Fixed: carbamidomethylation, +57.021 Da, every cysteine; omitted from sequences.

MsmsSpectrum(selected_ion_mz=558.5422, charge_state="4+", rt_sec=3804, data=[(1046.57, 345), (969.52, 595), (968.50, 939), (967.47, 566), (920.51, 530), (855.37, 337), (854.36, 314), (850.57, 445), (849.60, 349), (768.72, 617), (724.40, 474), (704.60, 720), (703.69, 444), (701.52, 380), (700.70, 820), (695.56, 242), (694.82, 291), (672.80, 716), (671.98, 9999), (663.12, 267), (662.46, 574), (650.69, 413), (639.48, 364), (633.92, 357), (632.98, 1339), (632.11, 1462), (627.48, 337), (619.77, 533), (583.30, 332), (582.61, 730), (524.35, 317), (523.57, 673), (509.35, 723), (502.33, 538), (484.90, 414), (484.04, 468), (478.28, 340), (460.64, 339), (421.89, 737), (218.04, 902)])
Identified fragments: 218.04 y2, 632.11 y11^2+, 700.70 y18^3+, 855.37 b7, 968.50 b8, 639.48 b11^2+, 671.98 b17^3+, 724.40 b6-18, 969.52 b8 isotope
Candidate: MDELRPLIPVLEEYKADAK picked at isotope +1, about even, 45%

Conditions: Species listed for the study: Mus musculus and Rattus norvegicus. Experimental condition: method: Orbitrap Elite, nanoLC-MS/MS, CID top-10, positive; genotype: wild type; treatment: affinity purification with anti-His-tag antibody. The proteins underwent trypsin digestion. Precursor fragmentation: CID. Fragments were measured at unit resolution, so match them within 0.5 m/z.